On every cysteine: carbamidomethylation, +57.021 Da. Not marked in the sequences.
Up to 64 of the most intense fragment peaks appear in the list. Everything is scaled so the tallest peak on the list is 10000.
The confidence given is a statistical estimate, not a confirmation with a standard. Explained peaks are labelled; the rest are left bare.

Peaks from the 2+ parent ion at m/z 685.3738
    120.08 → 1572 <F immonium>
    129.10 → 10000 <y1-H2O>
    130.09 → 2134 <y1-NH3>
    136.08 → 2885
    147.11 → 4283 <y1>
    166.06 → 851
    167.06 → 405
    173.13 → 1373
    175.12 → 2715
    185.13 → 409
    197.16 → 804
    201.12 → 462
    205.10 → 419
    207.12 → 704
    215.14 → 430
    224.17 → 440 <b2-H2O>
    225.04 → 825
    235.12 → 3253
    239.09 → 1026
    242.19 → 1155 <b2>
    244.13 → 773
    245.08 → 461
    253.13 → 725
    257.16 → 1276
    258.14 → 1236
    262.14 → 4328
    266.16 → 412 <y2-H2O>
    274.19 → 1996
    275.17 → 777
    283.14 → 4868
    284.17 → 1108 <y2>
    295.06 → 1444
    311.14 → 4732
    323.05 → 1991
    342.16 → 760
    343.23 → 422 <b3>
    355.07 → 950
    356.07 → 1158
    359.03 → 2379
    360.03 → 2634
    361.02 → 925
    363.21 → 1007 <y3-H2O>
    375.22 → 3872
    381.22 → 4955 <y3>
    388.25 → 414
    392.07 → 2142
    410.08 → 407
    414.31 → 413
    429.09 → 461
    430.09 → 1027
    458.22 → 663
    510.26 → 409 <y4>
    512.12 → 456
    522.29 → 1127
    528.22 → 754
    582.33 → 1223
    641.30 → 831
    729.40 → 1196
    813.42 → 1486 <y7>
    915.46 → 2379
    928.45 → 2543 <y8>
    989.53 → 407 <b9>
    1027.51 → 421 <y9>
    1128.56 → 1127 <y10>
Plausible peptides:
1) KLTVN(deam)GFVEPHK, probability 99%
PTMs: deamidation on N5 | Formula: C63H100N16O18 | Calculated monoisotopic mass: 1368.7402 Da | Precursor mass error: -5.2 ppm | Protein: Importin-11 (Ipo11, Q8K2V6) | Protein positions: 220-231 | Taxon: Mus musculus | Observed mass: 1368.733 Da

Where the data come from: The biological material was derived from Mus musculus. Conditions of this sample: material: male germ cells; fraction: fraction 2. Enzyme: trypsin. The mass spectrometer used was Q Exactive HF, with HCD as the fragmentation method.